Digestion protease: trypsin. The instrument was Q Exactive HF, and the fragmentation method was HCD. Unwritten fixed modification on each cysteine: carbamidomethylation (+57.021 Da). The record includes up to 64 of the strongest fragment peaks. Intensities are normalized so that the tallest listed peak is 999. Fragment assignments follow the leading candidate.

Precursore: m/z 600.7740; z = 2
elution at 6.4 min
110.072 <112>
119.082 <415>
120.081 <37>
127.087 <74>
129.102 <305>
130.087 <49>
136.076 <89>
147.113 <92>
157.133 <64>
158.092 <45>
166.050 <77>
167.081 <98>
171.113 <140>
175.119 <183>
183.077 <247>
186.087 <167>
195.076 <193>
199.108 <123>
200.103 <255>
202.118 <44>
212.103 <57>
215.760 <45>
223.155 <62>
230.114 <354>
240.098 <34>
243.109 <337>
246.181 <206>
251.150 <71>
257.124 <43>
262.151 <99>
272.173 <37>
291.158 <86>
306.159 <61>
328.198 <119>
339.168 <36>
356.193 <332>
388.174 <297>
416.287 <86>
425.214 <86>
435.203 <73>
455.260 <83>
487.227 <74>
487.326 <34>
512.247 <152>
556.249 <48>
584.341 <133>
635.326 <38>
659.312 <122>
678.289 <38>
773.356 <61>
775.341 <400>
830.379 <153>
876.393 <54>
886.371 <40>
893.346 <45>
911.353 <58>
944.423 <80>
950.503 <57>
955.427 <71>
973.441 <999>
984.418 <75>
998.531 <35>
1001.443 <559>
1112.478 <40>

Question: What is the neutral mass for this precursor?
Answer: From (m/z − 1.00728) × 2 we get 1199.533 Da.

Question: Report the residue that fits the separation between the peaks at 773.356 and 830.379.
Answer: It works out to 57.023, which fits glycine (G) (residue mass 57.021).

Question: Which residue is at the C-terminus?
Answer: Arginine, written R.

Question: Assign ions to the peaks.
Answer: y1 (175.119) | y2 (262.151) | y3 (425.214) | y4 (512.247) | y5 (659.312) | y6 (773.356) | y7 (830.379) | y8 (944.423) | y9 (1001.443) | b2 (200.103) | b3 (257.124) | y1-NH3 (158.092) | y9-NH3 (984.418) | y10-NH3 (1112.478) | y10-H2O(2+) (556.249) | b2-NH3 (183.077) | b3-NH3 (240.098) | immonium F (120.081) | immonium Y (136.076)

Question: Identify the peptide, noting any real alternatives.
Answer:
* AQGNGNFSYSR [very strong]

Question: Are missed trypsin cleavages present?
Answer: None were missed.